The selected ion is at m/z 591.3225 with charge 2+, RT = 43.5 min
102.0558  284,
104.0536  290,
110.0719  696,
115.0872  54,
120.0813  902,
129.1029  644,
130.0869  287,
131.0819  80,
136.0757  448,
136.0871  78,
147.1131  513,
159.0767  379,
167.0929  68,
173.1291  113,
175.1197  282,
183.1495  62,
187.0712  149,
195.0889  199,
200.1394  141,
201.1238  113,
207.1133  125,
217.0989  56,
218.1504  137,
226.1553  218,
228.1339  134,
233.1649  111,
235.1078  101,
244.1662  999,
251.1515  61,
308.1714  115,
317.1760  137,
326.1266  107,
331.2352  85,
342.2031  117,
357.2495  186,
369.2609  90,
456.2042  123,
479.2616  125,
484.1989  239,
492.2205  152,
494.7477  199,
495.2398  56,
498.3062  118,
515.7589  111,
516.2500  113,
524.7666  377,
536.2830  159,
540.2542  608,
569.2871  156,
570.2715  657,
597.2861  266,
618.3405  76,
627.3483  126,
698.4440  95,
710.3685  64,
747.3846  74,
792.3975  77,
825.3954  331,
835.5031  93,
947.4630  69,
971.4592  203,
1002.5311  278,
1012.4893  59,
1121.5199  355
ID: ASMGHLIDLPK
Estimated probability: 0.99
Modified residues: none; Monoisotopic mass: 1180.6274 Da; Precursor mass error: +2.6 ppm; Bonds covered: 8 of 10; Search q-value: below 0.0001; Neutral mass: 1180.630 Da
Assigned peaks: 147.1131 (y1 +K), 244.1662 (y2 +P), 357.2495 (y3 +L), 698.4440 (y6 +LID), 835.5031 (y7 +H), 159.0767 (b2 +AS), 484.1989 (b5 +MGH), 597.2861 (b6 +L), 710.3685 (b7 +I), 825.3954 (b8 +D), 129.1029 (y1-18), 130.0869 (y1-17), 226.1553 (y2-18), 131.0819 (a2), 456.2042 (a5), 569.2871 (a6), 308.1714 (internal GHL), 326.1266 (internal MGH), 342.2031 (internal LID), 479.2616 (internal HLID), 104.0536 (imm. M), 110.0719 (imm. H)

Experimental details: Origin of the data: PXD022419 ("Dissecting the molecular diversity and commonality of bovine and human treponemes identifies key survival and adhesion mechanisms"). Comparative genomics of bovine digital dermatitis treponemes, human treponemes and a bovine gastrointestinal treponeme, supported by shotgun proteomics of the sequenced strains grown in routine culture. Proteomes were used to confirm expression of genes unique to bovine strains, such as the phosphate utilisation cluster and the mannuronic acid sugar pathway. The sample: material: cell pellet. For digestion, trypsin was used. Spectrometer: Q Exactive.